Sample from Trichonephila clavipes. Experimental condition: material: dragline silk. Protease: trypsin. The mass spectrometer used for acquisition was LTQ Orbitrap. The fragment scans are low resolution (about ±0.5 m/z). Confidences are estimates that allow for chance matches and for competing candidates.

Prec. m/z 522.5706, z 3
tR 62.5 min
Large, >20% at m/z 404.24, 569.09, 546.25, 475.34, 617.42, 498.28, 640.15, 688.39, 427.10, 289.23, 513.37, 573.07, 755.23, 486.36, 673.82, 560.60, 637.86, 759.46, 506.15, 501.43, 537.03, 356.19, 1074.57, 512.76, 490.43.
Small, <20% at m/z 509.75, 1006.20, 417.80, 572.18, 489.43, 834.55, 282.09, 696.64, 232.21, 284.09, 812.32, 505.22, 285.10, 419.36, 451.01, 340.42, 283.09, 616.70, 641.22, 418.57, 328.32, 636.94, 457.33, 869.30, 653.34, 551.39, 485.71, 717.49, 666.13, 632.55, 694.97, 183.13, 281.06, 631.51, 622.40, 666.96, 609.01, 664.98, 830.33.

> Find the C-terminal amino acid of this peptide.
Arginine, R.

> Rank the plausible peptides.
GYGGDSGAAAAAAAADGGR
Reliability: 99%
Could also be: none in contention

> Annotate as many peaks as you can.
ion	m/z
y2	232.21
y3	289.23
y4	404.24
y5-H2O	457.33
y5 or b12^2	475.34
y6 or b14^2	546.25
b15-H2O^2	573.07
y15^2	616.70
y7	617.42
y8	688.39
b18^2	696.64
y18^2	755.23
y9	759.46
y10	830.33

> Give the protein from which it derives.
Major ampullate spidroin 3C variant 1 (MaSp3C1, A0A8X7BMM6), residues 396 to 414.

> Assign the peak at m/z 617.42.
The ion y7 accounts for m/z 617.42: the last 7 residues (AAADGGR), charge 1+.

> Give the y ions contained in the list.
y2, y3, y4, y7, y8, y9, y10, y15 and y18.